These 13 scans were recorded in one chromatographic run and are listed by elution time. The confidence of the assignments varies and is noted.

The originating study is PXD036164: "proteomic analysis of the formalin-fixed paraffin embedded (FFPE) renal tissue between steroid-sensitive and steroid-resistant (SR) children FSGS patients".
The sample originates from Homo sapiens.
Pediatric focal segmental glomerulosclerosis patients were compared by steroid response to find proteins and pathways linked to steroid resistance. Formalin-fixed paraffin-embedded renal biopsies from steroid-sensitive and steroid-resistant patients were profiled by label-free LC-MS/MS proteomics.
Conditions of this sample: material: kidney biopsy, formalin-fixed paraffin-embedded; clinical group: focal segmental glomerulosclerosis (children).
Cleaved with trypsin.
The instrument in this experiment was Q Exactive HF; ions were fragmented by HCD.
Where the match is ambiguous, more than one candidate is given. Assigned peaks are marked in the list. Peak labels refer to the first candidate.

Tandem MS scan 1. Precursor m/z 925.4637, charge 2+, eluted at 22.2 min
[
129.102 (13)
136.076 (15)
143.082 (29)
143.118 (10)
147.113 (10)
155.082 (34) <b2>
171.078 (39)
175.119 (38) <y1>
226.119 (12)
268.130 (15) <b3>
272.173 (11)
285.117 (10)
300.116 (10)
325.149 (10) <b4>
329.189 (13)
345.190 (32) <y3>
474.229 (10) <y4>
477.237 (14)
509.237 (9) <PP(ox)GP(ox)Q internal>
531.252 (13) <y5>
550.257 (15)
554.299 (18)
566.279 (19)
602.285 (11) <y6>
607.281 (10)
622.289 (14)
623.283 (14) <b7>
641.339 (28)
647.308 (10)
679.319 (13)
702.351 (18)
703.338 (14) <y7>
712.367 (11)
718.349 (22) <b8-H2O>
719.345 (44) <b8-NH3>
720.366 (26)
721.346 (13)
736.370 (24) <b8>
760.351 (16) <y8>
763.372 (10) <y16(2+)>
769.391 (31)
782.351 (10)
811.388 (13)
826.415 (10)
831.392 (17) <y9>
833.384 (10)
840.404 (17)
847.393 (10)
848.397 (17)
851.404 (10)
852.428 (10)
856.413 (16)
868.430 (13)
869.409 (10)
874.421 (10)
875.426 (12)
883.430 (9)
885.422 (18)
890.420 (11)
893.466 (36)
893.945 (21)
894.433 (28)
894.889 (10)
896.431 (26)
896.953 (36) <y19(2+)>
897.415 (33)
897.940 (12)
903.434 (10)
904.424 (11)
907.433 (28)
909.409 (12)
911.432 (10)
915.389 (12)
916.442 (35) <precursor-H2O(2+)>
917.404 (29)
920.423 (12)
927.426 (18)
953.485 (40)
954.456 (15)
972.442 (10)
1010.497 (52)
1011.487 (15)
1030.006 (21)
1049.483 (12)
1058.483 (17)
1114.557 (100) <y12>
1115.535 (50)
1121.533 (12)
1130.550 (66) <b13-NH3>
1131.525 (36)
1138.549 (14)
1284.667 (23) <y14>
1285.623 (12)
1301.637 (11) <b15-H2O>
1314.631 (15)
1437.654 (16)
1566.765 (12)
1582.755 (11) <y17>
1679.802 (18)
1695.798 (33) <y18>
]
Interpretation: GPP(ox)GP(ox)QGLP(ox)GLAGTAGEP(ox)GR, 70%

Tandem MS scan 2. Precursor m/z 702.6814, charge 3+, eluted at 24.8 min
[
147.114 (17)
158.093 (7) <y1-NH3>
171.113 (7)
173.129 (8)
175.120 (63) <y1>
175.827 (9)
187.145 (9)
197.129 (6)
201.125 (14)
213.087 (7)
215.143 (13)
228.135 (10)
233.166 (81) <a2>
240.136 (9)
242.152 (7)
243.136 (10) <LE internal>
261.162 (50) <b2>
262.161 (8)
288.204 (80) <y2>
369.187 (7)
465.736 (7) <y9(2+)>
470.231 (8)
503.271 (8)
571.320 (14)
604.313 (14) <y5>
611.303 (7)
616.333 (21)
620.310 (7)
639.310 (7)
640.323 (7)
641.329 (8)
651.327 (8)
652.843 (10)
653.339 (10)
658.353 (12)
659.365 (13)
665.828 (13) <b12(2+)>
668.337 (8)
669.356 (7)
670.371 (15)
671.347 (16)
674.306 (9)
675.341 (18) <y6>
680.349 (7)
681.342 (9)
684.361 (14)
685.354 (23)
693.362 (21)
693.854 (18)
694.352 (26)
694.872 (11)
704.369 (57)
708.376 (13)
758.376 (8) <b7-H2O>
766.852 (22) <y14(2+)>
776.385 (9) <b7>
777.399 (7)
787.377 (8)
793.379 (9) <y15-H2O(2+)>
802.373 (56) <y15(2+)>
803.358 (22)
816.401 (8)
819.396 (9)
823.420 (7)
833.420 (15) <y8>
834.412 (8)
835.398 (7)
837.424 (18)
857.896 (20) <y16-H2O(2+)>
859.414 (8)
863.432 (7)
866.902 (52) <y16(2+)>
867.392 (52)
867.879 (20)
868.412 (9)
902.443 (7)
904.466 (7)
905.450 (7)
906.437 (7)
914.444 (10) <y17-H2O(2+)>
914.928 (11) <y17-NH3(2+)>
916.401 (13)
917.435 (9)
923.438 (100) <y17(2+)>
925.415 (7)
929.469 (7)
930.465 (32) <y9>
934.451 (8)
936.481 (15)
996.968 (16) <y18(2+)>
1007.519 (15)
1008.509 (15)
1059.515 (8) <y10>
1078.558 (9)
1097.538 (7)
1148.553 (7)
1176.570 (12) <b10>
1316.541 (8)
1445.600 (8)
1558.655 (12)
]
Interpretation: LFLEASDRDEPGTANSDLR, 99%
Elemental formula: C88H140N26O34 | Precursor error: +9.4 ppm | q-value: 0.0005

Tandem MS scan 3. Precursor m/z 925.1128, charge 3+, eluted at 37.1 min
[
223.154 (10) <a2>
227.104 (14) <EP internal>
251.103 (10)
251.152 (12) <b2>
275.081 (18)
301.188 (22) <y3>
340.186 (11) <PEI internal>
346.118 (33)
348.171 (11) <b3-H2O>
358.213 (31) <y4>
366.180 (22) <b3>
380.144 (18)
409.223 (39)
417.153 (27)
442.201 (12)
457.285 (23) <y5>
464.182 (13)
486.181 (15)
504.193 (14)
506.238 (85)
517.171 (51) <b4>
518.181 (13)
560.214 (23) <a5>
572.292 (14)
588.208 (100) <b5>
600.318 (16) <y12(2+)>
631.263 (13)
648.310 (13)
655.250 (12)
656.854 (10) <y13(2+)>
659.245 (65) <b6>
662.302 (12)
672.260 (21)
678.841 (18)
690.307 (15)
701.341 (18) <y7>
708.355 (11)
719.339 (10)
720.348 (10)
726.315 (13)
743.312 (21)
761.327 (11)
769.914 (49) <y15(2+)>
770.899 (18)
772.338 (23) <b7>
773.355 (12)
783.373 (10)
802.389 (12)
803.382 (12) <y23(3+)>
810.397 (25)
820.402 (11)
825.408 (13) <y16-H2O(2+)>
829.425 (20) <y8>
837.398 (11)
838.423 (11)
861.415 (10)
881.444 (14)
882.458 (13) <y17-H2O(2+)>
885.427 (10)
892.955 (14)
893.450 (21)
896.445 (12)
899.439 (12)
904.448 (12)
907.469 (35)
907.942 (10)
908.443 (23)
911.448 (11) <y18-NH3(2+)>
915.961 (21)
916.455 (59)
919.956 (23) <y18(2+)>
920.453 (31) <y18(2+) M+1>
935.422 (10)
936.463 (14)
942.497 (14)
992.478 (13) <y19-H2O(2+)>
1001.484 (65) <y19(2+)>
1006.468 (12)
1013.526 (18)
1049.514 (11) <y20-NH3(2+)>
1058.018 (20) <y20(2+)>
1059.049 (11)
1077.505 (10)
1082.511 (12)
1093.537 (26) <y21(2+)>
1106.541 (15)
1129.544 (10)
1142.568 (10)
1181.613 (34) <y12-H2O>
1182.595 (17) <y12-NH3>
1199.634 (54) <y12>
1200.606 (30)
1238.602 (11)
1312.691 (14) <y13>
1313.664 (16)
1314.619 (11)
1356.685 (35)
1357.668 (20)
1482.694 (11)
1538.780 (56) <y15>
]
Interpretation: HIDC(triox)AAIYGNEPEIGEALKEDVGPGK, 90%
Elemental formula: C118H185N31O44S | Precursor error: +9.1 ppm | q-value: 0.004

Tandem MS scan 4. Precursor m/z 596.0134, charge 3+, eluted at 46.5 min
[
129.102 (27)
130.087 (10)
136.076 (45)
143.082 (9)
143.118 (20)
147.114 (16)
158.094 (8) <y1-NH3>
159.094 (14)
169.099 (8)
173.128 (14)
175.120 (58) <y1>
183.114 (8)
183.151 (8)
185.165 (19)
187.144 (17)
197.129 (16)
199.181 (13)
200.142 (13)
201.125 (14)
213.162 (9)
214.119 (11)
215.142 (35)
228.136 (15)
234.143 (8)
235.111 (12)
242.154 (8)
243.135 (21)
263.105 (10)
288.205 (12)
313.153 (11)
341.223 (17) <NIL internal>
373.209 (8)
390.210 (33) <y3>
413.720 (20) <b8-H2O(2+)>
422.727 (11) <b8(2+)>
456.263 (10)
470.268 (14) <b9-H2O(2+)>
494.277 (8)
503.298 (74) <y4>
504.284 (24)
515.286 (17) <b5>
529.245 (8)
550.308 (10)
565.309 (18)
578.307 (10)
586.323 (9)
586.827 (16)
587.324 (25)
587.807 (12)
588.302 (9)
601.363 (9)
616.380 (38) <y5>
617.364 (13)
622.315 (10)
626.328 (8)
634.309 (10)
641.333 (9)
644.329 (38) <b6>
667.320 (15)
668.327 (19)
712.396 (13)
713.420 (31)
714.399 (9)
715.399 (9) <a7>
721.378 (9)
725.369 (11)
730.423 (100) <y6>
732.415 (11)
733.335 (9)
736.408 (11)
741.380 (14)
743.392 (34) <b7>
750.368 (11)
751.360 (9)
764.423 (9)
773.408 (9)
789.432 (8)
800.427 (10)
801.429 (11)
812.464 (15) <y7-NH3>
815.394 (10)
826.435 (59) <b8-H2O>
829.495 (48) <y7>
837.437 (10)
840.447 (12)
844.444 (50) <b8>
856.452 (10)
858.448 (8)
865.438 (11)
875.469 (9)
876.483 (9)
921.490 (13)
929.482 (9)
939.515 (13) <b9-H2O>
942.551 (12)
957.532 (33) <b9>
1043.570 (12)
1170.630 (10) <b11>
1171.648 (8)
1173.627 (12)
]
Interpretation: TK(me)GVDEVTIVNILTNR, 70% / TKGVD(me)EVTIVNILTNR, 15%
Localization is not certain.

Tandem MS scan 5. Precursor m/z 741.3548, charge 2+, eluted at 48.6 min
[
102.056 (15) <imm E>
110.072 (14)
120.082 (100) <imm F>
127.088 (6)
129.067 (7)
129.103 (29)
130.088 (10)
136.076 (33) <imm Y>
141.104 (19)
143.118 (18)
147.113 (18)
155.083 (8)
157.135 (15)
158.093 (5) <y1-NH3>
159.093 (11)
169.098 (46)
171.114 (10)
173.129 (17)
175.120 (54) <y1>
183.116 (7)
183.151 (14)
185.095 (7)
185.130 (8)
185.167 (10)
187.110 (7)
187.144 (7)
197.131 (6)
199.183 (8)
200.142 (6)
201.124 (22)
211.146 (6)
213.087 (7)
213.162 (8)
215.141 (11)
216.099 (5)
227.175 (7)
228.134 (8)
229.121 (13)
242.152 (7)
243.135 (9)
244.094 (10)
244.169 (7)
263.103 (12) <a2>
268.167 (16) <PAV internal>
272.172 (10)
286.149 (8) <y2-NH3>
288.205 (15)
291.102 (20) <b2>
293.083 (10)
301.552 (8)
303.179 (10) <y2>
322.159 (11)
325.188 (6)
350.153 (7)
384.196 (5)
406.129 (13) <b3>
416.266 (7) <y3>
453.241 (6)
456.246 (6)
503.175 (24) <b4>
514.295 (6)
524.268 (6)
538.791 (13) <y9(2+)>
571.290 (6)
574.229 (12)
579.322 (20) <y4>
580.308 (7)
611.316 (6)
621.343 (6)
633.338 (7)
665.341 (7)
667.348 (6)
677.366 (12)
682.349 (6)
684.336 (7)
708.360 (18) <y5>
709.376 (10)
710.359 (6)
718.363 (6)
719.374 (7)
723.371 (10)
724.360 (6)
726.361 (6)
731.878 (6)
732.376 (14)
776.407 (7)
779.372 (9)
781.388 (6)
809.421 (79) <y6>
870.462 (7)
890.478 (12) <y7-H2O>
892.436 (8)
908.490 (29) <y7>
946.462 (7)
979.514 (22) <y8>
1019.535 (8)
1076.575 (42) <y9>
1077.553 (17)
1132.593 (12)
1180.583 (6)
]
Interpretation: (fo)-DFDPAVTEYIQR, 85%
Elemental formula: C66H96N16O23 | Precursor error: +7.8 ppm | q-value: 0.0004

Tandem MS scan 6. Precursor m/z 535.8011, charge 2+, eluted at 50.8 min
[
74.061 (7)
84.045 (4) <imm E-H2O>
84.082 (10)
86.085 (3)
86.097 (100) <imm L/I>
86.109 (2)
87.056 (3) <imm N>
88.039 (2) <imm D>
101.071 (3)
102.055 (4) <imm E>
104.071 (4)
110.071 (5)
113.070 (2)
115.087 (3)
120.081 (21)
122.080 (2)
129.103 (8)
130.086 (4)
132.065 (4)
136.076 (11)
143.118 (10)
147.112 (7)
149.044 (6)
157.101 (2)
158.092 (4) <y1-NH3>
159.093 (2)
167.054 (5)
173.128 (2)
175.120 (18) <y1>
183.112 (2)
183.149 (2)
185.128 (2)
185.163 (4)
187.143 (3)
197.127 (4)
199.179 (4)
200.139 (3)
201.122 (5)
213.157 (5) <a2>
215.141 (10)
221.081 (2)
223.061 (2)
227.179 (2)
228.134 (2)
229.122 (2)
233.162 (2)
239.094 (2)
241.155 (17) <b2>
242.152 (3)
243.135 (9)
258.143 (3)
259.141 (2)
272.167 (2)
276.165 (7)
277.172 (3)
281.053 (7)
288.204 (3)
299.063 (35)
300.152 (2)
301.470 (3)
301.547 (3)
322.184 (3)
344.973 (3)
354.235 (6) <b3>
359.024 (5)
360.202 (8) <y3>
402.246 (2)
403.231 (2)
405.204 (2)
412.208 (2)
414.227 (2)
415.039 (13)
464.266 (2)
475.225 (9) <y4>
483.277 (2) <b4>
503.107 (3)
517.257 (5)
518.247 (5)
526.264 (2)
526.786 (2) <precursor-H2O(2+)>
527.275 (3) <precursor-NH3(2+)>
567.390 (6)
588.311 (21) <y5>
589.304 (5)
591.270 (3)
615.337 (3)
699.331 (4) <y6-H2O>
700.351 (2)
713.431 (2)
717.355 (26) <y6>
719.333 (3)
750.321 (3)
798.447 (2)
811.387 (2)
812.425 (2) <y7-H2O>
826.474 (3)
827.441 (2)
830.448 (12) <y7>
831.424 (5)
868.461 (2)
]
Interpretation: (fo)-VILEIDNAR, 85%
Elemental formula: C46H79N13O16 | Precursor error: +10.1 ppm | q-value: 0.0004

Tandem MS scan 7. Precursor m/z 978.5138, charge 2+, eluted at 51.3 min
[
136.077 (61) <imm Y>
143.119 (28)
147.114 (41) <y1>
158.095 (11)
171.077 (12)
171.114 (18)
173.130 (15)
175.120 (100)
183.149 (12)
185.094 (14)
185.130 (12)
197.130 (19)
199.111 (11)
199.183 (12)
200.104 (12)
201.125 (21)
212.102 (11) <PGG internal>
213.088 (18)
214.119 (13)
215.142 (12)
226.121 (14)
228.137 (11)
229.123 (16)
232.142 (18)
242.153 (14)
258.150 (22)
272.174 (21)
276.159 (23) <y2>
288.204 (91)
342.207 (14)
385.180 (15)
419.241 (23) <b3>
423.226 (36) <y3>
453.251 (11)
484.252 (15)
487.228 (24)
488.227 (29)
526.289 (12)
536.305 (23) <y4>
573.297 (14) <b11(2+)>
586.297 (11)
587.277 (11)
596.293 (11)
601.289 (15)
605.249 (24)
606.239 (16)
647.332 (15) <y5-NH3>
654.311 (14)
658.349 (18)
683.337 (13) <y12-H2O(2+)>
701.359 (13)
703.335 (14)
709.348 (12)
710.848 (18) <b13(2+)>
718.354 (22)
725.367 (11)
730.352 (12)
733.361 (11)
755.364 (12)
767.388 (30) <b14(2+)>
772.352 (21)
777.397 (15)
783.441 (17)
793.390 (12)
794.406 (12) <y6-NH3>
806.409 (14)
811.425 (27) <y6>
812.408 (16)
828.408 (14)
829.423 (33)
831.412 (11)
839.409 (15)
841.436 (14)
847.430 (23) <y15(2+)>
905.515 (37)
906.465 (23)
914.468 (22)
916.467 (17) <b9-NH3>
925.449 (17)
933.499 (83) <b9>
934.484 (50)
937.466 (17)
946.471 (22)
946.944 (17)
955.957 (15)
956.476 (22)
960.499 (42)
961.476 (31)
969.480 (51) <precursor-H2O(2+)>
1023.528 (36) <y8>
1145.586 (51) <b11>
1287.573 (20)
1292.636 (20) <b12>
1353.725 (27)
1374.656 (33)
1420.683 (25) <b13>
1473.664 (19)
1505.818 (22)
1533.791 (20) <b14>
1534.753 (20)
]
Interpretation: YVRPGGGFVPN(deam)FQLFEK, 99%
Elemental formula: C94H134N22O24 | Precursor error: +9.7 ppm | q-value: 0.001

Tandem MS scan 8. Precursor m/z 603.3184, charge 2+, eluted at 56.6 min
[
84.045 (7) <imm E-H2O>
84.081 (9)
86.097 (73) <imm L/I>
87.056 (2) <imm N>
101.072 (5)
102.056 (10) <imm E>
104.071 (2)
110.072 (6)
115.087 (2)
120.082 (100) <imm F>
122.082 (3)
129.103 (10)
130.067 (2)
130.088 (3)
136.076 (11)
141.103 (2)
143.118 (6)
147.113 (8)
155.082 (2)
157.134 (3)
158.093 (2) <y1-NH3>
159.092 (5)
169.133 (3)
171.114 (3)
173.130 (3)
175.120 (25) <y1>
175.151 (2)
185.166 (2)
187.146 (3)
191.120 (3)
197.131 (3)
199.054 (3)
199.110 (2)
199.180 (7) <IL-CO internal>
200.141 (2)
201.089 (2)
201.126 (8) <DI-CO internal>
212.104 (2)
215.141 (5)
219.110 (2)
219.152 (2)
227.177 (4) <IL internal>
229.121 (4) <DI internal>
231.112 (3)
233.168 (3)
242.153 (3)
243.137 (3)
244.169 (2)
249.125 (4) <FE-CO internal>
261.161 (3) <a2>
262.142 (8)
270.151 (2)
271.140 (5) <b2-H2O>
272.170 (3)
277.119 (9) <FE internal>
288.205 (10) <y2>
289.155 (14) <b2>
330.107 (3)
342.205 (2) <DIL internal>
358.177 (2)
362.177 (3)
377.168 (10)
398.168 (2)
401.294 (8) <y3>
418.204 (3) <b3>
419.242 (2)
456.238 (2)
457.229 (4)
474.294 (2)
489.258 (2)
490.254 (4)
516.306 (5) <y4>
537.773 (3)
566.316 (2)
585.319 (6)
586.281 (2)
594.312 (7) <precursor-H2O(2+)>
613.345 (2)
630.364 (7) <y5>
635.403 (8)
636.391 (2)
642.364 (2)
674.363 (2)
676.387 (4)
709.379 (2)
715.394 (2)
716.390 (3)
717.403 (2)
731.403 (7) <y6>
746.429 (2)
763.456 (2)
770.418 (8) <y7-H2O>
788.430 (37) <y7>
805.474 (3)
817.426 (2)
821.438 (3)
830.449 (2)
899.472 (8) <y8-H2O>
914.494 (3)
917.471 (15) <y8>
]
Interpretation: (fo)-IFEGTNDILR, 85%
Elemental formula: C53H84N14O18 | Precursor error: +11.1 ppm | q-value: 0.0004

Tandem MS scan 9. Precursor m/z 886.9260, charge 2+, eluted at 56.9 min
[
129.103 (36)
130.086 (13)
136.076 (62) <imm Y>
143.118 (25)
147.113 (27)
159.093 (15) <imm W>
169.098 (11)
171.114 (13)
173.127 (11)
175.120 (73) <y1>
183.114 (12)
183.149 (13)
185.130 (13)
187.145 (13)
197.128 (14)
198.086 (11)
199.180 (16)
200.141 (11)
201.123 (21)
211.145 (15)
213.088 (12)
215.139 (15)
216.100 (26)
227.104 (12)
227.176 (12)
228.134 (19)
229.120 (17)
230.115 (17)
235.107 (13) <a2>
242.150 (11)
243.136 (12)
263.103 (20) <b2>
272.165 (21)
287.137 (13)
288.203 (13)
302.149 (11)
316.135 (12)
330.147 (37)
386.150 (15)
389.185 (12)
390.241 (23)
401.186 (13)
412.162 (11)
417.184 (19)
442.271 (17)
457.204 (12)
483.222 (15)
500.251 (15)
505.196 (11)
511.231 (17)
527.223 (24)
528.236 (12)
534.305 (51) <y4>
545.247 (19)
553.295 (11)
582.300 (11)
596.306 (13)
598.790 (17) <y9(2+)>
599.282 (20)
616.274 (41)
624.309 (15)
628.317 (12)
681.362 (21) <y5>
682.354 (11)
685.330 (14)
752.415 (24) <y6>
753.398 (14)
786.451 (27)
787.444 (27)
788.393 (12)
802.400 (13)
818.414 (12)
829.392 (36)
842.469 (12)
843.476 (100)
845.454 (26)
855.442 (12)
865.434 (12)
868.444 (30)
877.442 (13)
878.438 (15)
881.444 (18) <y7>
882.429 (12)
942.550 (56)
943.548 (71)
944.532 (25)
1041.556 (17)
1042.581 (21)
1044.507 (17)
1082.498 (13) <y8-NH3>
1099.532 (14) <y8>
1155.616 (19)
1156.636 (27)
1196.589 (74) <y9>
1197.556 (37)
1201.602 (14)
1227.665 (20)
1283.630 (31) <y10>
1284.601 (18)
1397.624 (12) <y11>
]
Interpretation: FDLNSPW(diox)EAFPVYR, 90%
Elemental formula: C84H113N19O24 | Precursor error: +9.5 ppm | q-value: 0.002

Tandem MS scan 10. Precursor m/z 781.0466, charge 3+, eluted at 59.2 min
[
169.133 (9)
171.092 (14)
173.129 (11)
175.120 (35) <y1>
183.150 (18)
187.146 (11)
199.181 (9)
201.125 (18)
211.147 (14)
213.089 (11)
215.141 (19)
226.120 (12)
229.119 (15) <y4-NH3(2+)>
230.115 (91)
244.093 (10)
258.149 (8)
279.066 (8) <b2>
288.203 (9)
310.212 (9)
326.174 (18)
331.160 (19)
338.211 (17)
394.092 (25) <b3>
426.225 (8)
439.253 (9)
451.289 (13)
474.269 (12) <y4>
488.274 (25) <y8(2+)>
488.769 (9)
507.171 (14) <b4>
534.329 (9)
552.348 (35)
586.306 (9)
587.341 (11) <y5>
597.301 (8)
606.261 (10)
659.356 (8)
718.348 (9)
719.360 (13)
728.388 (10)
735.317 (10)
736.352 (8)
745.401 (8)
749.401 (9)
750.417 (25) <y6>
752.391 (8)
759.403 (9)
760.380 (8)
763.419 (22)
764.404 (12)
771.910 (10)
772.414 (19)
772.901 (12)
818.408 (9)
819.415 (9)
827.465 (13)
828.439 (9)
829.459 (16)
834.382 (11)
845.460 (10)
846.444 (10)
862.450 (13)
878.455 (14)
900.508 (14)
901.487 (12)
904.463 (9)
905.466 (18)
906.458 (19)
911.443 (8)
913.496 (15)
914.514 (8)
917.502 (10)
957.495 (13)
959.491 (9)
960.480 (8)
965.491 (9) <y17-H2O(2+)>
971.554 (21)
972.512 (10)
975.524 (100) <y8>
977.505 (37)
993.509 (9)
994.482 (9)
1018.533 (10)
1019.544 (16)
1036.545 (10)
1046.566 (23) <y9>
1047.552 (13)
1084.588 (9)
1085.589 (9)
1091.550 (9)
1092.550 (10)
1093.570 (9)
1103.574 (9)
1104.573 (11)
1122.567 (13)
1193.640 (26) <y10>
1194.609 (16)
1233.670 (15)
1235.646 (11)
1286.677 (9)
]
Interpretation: DM(diox)DLVEVNEAFAPQYLAVER, 85%
Elemental formula: C102H157N25O36S | Precursor error: +10.1 ppm | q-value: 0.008

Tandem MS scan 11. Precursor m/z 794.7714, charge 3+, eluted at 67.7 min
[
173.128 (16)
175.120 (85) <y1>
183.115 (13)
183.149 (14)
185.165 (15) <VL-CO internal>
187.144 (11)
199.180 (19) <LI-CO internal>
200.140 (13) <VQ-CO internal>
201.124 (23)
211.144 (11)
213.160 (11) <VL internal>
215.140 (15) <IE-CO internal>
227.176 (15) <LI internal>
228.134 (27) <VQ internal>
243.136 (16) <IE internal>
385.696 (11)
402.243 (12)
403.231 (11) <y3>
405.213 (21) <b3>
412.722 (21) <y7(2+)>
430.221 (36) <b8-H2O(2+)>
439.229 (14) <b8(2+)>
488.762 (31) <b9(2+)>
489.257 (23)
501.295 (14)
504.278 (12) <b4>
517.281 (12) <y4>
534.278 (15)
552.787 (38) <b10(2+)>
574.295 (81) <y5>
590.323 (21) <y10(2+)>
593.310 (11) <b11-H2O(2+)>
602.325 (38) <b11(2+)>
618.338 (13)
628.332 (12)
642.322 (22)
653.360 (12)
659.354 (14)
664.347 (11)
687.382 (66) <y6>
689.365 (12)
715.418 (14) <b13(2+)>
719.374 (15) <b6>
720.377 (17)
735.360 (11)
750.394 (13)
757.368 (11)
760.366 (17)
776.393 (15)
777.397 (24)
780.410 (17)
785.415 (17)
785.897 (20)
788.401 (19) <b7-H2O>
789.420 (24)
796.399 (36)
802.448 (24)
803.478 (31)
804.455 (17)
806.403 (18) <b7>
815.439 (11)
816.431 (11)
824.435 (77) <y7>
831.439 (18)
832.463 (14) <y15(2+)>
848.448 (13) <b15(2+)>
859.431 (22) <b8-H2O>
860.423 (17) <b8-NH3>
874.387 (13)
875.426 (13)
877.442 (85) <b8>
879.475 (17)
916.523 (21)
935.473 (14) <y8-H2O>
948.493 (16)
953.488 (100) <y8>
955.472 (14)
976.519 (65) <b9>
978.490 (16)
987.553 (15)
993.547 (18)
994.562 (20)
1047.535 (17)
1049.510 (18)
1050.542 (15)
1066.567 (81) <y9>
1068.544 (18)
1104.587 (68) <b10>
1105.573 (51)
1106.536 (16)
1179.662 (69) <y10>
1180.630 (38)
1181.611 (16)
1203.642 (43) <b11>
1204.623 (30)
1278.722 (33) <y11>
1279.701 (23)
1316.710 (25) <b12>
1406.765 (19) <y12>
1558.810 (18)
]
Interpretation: K(me)FDVNTSAVQVLIEHIGNLDR, 70% / KFD(me)VNTSAVQVLIEHIGNLDR, 15%
Localization is not certain.

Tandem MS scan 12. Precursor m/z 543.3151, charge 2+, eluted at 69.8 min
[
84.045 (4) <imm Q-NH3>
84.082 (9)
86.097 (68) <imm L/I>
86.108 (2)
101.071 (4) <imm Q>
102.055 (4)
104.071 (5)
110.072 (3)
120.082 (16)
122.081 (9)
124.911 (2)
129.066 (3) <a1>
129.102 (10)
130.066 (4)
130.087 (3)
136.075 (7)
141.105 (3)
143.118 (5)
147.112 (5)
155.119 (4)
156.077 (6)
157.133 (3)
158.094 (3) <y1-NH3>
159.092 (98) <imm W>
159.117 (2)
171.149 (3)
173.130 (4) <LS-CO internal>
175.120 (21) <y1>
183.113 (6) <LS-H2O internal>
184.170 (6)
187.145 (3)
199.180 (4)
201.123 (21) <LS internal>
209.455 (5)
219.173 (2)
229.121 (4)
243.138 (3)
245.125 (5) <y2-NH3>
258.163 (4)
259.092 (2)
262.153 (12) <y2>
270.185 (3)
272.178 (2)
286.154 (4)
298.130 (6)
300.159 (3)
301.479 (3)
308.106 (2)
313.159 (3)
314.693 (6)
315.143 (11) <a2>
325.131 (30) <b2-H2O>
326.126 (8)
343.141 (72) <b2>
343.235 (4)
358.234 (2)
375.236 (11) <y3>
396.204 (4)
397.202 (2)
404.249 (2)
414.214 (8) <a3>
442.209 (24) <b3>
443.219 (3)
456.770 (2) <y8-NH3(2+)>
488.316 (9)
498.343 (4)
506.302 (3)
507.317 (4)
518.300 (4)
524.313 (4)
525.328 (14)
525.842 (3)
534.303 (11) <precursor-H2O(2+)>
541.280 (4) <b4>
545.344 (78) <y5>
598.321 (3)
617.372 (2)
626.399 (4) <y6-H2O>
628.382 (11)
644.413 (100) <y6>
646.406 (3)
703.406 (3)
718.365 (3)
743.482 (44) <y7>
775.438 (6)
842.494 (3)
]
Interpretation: (fo)-QWVVGLLSR, 90%
Elemental formula: C50H80N14O13 | Precursor error: +11.7 ppm | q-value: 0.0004

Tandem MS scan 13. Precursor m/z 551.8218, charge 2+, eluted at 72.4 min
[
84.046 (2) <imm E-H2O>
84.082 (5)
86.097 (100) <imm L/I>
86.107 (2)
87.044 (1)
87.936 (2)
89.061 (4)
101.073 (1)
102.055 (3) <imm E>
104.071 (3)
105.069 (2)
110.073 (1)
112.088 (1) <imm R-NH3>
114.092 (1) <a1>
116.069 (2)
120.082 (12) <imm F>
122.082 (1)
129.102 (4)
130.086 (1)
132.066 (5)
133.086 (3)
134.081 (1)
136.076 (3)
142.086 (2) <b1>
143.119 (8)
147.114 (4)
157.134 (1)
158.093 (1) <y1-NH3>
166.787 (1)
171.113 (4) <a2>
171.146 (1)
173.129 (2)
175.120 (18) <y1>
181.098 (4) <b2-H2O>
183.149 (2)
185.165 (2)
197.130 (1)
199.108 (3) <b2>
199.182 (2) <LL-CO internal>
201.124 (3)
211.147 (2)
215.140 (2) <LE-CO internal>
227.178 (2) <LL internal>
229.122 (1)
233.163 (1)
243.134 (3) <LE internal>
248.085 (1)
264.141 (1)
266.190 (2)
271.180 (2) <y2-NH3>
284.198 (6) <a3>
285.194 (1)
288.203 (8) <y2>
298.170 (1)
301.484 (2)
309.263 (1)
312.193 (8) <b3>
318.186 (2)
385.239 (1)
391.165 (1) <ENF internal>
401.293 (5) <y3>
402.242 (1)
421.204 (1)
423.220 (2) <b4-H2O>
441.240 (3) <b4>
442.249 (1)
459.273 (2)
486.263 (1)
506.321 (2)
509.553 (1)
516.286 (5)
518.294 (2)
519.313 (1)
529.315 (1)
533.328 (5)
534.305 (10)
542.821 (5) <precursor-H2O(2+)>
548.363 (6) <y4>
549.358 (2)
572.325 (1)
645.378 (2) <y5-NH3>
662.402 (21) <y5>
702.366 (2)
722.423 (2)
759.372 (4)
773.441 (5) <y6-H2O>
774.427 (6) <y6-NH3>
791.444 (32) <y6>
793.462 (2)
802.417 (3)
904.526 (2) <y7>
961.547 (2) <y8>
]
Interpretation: (fo)-IGLENFLLR, 90%
Elemental formula: C51H83N13O14 | Precursor error: +9.8 ppm | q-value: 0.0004